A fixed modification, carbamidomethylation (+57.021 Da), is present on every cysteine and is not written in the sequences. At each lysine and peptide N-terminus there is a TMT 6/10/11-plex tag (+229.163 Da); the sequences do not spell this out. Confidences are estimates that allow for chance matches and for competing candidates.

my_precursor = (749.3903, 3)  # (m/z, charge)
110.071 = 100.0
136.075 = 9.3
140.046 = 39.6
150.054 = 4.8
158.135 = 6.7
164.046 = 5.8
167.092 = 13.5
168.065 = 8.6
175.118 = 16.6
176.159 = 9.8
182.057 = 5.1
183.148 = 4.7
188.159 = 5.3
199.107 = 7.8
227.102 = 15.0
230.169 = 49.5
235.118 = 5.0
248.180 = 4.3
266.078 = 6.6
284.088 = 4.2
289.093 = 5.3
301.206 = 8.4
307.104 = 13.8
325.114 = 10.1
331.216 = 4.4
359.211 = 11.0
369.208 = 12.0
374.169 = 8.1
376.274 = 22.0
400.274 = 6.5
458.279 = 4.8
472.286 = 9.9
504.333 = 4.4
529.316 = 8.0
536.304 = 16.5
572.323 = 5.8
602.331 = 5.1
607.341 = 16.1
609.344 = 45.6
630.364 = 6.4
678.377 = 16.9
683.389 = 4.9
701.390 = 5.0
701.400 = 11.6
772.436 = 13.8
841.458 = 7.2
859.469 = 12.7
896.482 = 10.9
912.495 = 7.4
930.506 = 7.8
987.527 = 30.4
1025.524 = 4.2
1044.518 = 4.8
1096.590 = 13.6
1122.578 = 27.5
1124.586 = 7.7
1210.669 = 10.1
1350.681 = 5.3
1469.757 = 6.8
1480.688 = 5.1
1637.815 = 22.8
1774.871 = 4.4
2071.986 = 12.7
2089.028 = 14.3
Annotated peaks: 175.118 -> y1 +R | 472.286 -> y4 +PIS | 609.344 -> y5 +H | 1210.669 -> y8 +KED | 359.211 -> b1 +E | 458.279 -> b2 +V | 572.323 -> b3 +N | 1637.815 -> b9 | 1774.871 -> b10 +H | 331.216 -> a1 | 602.331 -> DKE internal | 110.071 -> immonium H | 136.075 -> immonium Y | 230.169 -> whole tag
Assignment: EVNYWDKEDHPISR
Match confidence: 0.98
Monoisotopic mass: 2245.1533 Da; Error: -1.9 ppm; Cleavages seen: 7 of 13; From protein: 2-oxoisovalerate dehydrogenase subunit alpha (NEMVEDRAFT_v1g183894, A7RZV6); Location: 348-361; Neutral mass: 2245.149 Da; Order not shown by the fragments: Y4-D6, K7-D9, P11-S13

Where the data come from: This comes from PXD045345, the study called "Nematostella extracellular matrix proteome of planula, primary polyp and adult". This sample is of Nematostella vectensis origin. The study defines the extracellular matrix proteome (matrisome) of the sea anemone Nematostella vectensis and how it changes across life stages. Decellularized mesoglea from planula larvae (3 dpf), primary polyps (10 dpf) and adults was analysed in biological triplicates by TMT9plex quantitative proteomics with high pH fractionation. Sample conditions: material: decellularized mesoglea (extracellular matrix). The protease used was trypsin. Instrument of acquisition: Q Exactive.